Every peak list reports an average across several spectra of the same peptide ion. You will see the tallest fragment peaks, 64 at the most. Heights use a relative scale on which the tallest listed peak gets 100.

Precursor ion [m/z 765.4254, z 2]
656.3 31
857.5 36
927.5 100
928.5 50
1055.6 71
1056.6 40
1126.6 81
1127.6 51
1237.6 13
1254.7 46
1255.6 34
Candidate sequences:
1) QFQAQAISIITGPR	0.90
Modified residues: none | Chemical formula: C68H112N20O20 | Theoretical neutral mass: 1528.8362 Da | Matched intensity: 93% | Bonds covered: 5 of 13 | From protein: Small ribosomal subunit protein bS18c (rps18, P25459) | Location: 119-132 | Order not fixed by the main ion series: Q1-F2, A6-S8, I9-R14
Ion assignments: 927.5 [y9]; 1126.6 [y11]; 1055.6 [y10]; 1127.6 [y11 isotope]; 928.5 [y9 isotope]; 1254.7 [y12]; 1056.6 [y10 isotope]; 1255.6 [y12 isotope]; 656.3 [y6]; 1237.6 [y12-NH3]

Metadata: This sample is of Zea mays origin. Fragmentation was carried out by HCD. Fragment m/z values are accurate only to about 0.5.